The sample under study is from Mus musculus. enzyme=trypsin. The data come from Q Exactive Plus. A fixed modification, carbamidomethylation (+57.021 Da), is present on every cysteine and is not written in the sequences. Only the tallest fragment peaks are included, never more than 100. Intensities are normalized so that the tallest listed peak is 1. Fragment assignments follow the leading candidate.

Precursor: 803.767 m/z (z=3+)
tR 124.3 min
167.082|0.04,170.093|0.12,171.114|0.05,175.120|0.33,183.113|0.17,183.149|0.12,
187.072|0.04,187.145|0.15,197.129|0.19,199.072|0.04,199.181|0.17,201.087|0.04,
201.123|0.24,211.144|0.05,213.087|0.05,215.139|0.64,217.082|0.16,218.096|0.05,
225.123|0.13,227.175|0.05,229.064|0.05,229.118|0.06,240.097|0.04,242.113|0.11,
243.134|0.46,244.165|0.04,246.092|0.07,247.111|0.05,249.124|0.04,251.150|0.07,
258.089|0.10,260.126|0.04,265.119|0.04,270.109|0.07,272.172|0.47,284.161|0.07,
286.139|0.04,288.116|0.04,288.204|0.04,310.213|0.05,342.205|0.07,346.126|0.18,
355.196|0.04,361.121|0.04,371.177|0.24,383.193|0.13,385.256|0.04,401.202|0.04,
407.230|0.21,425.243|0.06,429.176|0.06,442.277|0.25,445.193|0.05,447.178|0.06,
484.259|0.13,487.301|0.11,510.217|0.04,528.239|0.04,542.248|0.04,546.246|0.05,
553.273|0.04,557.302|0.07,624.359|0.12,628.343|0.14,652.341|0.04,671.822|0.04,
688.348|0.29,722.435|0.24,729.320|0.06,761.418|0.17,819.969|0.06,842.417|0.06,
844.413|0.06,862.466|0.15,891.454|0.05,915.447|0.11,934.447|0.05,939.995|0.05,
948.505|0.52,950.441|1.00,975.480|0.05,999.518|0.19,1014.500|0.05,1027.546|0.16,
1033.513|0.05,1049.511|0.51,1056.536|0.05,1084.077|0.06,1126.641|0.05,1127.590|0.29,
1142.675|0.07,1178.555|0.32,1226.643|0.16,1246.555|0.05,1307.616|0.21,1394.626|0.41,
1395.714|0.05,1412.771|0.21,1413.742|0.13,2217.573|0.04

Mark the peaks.
- a2, 215.14
- y16++, 948.51
- b2, 243.13
- y1, 175.12
- y9, 1127.59
- internal PCL, 371.18
- y12, 1412.77
- y8, 999.52
- y6, 761.42
- y10, 1226.64
- y18++, 1027.55
- y7, 862.47
- internal PCLI, 484.26
- b2-H2O, 225.12
- y5, 624.36
- y4, 487.30
- b4-H2O, 425.24
- y19++, 1084.08
- y14++, 819.97
- y16-NH3++, 940.00
- y12-NH3, 1395.71
- y15-NH3++, 891.45

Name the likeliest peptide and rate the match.
ELISAPCLISVVQHTHHAIQR
Estimated probability: 0.99
Not ruled out: none

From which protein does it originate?
G protein-regulated inducer of neurite outgrowth 3 (Gprin3, Q8BWS5), residues 118 to 138.

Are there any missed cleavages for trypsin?
None.